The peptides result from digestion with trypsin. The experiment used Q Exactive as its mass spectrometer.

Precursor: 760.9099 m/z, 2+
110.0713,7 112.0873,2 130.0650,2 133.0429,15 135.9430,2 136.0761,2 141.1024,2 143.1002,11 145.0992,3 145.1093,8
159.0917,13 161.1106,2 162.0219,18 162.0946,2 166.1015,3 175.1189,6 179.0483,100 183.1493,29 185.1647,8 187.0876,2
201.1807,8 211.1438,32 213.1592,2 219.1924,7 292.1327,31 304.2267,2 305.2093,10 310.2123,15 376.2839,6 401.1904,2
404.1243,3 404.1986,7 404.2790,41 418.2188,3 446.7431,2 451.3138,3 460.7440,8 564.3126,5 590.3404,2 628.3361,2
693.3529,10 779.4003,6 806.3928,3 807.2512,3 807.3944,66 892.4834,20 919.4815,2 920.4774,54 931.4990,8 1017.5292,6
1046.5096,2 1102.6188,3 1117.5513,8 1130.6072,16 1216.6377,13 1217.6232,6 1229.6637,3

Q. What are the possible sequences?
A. (itraq8)-VC(cam)ENIPIVLC(cam) (confidence 99%)

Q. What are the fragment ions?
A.
imm C(cam): 133.04
y1: 179.05
int IP-CO: 183.15
int IV-CO: 185.16
int IP: 211.14
int IV: 213.16
y2: 292.13
whole tag: 305.21
int PIV: 310.21
a1: 376.28
int C(cam)EN: 404.12
b1: 404.28
b2: 564.31
b3: 693.35
a4: 779.40
b4: 807.39
a5: 892.48
b5: 920.48
b6: 1017.53
a7: 1102.62
y9: 1117.55
b7: 1130.61
b8: 1229.66

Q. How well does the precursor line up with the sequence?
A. That is an error of +0.5 ppm, since the calculated m/z is 760.9095.